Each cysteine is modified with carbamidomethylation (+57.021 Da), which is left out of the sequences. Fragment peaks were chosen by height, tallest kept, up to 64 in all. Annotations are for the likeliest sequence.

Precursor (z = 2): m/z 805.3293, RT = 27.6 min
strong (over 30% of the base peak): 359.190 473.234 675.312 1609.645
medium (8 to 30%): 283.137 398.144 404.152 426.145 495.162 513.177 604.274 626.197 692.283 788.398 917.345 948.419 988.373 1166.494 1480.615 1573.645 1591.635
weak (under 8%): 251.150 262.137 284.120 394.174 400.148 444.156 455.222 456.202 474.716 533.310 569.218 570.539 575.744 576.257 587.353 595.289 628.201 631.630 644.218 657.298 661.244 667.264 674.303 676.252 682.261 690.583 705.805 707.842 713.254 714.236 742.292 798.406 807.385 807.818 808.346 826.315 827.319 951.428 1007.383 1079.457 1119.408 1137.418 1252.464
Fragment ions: {"262.137": "y(2) +DK", "359.190": "y(3) +P", "473.234": "y(4) +N", "604.274": "y(5) +M", "675.312": "y(6) +A", "788.398": "y(7) +L", "948.419": "y(8) +C", "474.716": "y(8)++", "1079.457": "y(9) +M", "1166.494": "y(10) +S", "692.283": "y(12)++ +GC", "1480.615": "y(13) +P", "284.120": "b(3) +EPG", "444.156": "b(4) +C", "1137.418": "b(10)", "455.222": "y(4)-H2O", "456.202": "y(4)-NH3", "657.298": "y(6)-H2O", "426.145": "b(4)-H2O", "513.177": "b(5)-H2O", "644.218": "b(6)-H2O", "917.345": "b(8)-H2O", "988.373": "b(9)-H2O", "1119.408": "b(10)-H2O", "1609.645": "precursor"}
Plausible peptides: {"EPGCSMCLAMNPDK": 0.99}
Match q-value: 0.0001
Protein: 3-isopropylmalate dehydratase large subunit (leuC, B8GY66)
Position in protein: 412-425
Species: Caulobacter vibrioides
Order not fixed by the main ion series: D13-K14

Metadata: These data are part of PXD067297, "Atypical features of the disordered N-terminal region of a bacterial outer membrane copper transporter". The sample material stems from Caulobacter vibrioides NA1000. Sample conditions: strain: NA1000; medium: PYE. Enzyme used for proteolysis: trypsin. The instrument in this experiment was timsTOF Pro.